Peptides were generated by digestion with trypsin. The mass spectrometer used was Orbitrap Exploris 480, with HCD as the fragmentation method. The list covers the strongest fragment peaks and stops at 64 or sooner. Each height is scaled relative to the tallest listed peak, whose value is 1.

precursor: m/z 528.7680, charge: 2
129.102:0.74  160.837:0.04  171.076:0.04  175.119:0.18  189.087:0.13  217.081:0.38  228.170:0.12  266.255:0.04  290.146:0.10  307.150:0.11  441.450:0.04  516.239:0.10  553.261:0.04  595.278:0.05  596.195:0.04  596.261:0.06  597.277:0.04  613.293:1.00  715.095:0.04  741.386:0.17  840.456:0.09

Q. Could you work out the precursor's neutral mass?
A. By the relation M = (m/z − 1.00728) × 2, M is 1055.521 Da.

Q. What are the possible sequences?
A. SEVKPPEDR (99%)

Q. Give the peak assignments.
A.
175.12,y1
189.09,a2
217.08,b2
228.17,VK internal
290.15,y2
307.15,y5++
516.24,y4
595.28,y5-H2O
596.26,y5-NH3
613.29,y5
741.39,y6
840.46,y7

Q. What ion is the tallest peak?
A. m/z 613.293 corresponds to y5, i.e. the last 5 residues (PPEDR), charge 1+.

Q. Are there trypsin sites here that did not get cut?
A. No.